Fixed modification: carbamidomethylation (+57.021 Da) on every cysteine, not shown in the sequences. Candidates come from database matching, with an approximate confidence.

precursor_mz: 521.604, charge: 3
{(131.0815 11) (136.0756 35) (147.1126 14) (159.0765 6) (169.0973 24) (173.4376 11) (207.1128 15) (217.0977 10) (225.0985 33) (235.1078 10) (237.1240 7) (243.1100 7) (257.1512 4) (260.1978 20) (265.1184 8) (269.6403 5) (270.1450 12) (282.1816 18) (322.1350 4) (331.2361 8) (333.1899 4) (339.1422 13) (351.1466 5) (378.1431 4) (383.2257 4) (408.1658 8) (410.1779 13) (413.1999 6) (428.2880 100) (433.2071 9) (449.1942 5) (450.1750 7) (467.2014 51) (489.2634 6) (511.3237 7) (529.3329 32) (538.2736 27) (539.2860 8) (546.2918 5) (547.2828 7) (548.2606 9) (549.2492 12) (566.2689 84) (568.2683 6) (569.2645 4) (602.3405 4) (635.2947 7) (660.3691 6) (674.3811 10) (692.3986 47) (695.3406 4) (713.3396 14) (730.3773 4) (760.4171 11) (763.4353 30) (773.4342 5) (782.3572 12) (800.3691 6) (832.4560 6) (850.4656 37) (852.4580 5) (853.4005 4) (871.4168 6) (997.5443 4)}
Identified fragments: 147.1126 = y1, 260.1978 = y2, 331.2361 = y3, 428.2880 = y4, 529.3329 = y5, 692.3986 = y6, 763.4353 = y7, 850.4656 = y8, 997.5443 = y9, 225.0985 = b2, 339.1422 = b3, 410.1779 = b4, 467.2014 = b5, 566.2689 = b6, 713.3396 = b7, 800.3691 = b8, 871.4168 = b9, 568.2683 = b11^2, 511.3237 = y5-H2O, 674.3811 = y6-H2O, 832.4560 = y8-H2O, 449.1942 = b5-H2O, 450.1750 = b5-NH3, 548.2606 = b6-H2O, 549.2492 = b6-NH3, 782.3572 = b8-H2O, 853.4005 = b9-H2O, 538.2736 = a6, 131.0815 = internal SA-CO, 159.0765 = internal SA, 169.0973 = internal PA, 207.1128 = internal FS-CO, 217.0977 = internal FS-H2O, 235.1078 = internal FS, 237.1240 = internal YT-CO, 243.1100 = internal NAG, 265.1184 = internal YT, 270.1450 = internal TPA, 282.1816 = internal PAI, 433.2071 = internal AYTP, 136.0756 = Imm-Y
Candidate sequences: {"SHNAGVFSAYTPAIK": "almost certain, 99%"}
Elemental formula: C71H107N19O21; Calculated mass: 1561.7889 Da; Bonds covered: 13 of 14

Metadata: Material from Fusobacterium nucleatum subsp. nucleatum ATCC 23726 was analysed. Recorded for this sample: strain: ATCC 23726. Proteins were cut into peptides with trypsin. For these measurements the instrument was Orbitrap Fusion and fragmentation was done by HCD.